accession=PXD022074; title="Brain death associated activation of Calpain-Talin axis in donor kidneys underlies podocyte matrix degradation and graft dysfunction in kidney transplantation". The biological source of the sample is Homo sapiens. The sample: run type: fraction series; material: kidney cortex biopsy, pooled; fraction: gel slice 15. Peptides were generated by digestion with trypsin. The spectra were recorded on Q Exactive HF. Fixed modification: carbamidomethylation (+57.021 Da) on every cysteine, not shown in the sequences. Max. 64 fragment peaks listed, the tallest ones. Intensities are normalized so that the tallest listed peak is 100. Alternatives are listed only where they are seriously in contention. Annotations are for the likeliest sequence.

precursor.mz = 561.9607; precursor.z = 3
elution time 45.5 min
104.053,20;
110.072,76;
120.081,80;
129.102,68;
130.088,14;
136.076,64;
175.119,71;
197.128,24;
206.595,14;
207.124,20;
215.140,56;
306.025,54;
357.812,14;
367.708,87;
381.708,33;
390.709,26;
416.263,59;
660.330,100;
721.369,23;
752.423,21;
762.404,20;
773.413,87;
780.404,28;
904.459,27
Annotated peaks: 104.053 imm. M; 110.072 imm. H; 120.081 imm. F; 175.119 y1+; 215.140 a2+; 381.708 b6-H2O++; 390.709 b6++; 416.263 y3+; 660.330 y5+; 721.369 y11++; 752.423 a6+; 762.404 b6-H2O+; 773.413 y6+; 780.404 b6+; 904.459 y7+
Peptide call: ELFRPHMIEDIQR (99%)
PTMs: none
Formula: C74H118N22O21S
Precursor mass error: +2.4 ppm
Intensity explained: 67%
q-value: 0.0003
Protein match: Caspase-9 (CASP9, P55211)
Location: 33-45
Stretches of unproven order: E1-L2, F3-H6, E9-D10, I11-Q12